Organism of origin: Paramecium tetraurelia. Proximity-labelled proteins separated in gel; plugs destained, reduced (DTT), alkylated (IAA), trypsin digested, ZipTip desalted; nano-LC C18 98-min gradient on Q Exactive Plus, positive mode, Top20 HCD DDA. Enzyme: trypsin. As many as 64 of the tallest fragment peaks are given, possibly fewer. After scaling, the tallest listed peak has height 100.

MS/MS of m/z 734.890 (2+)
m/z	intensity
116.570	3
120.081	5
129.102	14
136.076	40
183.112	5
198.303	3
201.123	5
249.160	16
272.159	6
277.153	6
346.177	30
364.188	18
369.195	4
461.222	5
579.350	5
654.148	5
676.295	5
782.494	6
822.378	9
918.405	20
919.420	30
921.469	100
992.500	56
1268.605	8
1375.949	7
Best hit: VTYIAPEGNYTLK (high)
Backbone bonds with an ion: 4 of 12; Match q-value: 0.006; Order not shown by the fragments: V1-T2, P6-K13
Peak annotations: {"y(8)": 921.469, "y(9)": 992.500, "immonium Y": 136.076, "b(3)-18": 346.177, "b(3)": 364.188, "int. YI-28": 249.160, "y(1)-18": 129.102, "int. YI": 277.153, "b(2)-18": 183.112, "b(2)": 201.123}